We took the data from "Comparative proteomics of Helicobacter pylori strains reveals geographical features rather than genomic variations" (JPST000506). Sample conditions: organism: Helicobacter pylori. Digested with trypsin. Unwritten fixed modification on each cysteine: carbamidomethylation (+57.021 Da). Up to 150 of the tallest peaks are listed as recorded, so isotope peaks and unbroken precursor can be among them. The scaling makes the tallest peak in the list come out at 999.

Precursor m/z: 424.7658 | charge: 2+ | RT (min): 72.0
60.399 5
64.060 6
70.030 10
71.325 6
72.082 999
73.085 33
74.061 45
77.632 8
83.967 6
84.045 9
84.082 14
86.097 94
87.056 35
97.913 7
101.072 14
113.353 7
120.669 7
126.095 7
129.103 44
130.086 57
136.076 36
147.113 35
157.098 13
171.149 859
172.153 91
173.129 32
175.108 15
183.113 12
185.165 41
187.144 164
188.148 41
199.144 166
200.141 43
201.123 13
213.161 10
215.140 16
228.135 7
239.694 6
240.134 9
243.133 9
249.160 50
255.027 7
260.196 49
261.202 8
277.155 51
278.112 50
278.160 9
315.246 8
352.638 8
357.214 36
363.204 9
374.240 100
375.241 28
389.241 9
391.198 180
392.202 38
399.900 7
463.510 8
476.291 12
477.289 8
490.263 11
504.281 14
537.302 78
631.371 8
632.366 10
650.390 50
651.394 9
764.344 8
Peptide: VVLYNIK
Confidence: very strong
Modified residues: none | Calculated mass: 847.5167 Da | Mass error: +0.4 ppm | Intensity explained: 85% | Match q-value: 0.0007
Fragment ions: 147.113 y1, 260.196 y2, 374.240 y3, 537.302 y4, 650.390 y5, 199.144 b2, 129.103 y1-H2O, 130.086 y1-NH3, 357.214 y3-NH3, 171.149 a2, 185.165 int(VL-CO), 200.141 int(NI-CO), 213.161 int(VL), 228.135 int(NI), 249.160 int(LY-CO), 277.155 int(LY), 278.112 int(YN), 391.198 int(LYN), 504.281 int(LYNI), 72.082 Imm-V, 84.082 Imm-K-NH3, 86.097 Imm-L/I, 87.056 Imm-N, 136.076 Imm-Y, 73.085 Imm-V iso1, 172.153 a2 iso1, 261.202 y2 iso1, 278.160 int(LY) iso1, 375.241 y3 iso1, 392.202 int(LYN) iso1, 651.394 y5 iso1